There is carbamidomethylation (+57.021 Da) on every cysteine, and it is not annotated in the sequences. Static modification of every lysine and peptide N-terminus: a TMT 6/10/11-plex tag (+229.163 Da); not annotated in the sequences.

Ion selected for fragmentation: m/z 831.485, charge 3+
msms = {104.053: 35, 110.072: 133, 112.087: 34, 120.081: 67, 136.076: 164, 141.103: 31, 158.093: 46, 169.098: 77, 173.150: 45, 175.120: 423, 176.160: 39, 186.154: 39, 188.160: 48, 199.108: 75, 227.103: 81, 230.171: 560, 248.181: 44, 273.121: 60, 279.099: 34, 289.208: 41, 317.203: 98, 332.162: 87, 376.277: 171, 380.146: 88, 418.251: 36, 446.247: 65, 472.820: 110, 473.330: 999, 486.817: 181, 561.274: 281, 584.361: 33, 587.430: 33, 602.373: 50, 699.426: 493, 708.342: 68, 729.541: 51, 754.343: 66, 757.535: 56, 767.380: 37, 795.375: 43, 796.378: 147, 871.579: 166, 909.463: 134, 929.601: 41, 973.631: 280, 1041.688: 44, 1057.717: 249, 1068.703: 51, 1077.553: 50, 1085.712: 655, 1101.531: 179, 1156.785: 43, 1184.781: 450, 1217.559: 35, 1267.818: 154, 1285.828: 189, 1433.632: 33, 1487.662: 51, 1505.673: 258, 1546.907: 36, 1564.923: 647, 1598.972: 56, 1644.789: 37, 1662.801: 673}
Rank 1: KGINTLVTYDMVPEPK (near certain)
Modified residues: only the fixed ones
Chemical formula: C105[13C]12H193N22[15N]3O31S
Backbone bonds with an ion: 11 of 15
Taxon: Homo sapiens
Observed mass: 2491.433 Da
Residues whose order the peaks leave open: G2-I3, Y9-V12
Fragment annotation:
* 376.28 = y1
* 473.33 = y2
* 602.37 = y3
* 699.43 = y4
* 587.43 = b1
* 757.54 = b3
* 871.58 = b4
* 486.82 = b5²⁺
* 1085.71 = b6
* 1184.78 = b7
* 1285.83 = b8
* 584.36 = y3-H2O
* 1267.82 = b8-H2O
* 1546.91 = b10-NH3
* 729.54 = a3
* 1057.72 = a6
* 1156.79 = a7
* 199.11 = int(PE-CO)
* 227.10 = int(PE)
* 279.10 = int(YD)
* 380.15 = int(TYD)
* 104.05 = Imm-M
* 136.08 = Imm-Y
* 230.17 = tag ion

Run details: Sample from Homo sapiens. The sample: strain: iPSC line with NKX2-1 GFP and SFTPC tdTomato reporters; material: iPSC-derived alveolar epithelial type 2 cells; genotype: doxycycline-inducible KRAS G12D in AAVS1; extract: whole proteome; tmt mix: doxycycline vs vehicle. Cleavage enzyme: trypsin. Instrument: Q Exactive HF-X. These are deconvoluted peaks, so an ion of higher charge, the precursor included, can appear at its 1+ m/z.